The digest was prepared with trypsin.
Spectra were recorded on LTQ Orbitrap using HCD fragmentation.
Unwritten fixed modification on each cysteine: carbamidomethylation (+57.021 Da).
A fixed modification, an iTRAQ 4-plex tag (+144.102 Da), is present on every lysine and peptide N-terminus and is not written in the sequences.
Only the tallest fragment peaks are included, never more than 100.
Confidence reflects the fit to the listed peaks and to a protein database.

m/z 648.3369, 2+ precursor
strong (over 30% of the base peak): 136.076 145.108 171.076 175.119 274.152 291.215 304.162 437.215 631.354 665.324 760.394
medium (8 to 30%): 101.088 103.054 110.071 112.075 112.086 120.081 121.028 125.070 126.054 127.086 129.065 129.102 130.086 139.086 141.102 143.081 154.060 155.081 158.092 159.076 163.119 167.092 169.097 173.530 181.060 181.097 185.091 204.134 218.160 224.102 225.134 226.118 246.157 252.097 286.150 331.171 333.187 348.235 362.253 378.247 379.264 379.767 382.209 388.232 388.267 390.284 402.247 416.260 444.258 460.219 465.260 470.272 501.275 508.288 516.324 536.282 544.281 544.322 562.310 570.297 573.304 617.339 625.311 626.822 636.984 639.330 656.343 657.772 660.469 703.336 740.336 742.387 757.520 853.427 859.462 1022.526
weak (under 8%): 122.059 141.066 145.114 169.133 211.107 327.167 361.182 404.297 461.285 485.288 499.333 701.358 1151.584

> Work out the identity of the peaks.
112.09 -> immonium R-17, 136.08 -> immonium Y, 145.11 -> intact tag, 158.09 -> y1-17, 175.12 -> y1, 246.16 -> a1, 274.15 -> b1, 286.15 -> y2-17, 416.26 -> y3, 437.22 -> b2, 508.29 -> a3, 536.28 -> b3, 544.32 -> y4, 631.35 -> y5, 639.33 -> precursor-18^2, 665.32 -> b4, 742.39 -> y6-18, 760.39 -> y6, 859.46 -> y7, 1022.53 -> y8

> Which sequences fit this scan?
EYVESQLQR
Estimated probability: 0.99

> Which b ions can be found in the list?
b1, b2, b3 and b4.

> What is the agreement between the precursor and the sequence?
The m/z should be 648.3392 in theory, so the error is -3.6 ppm.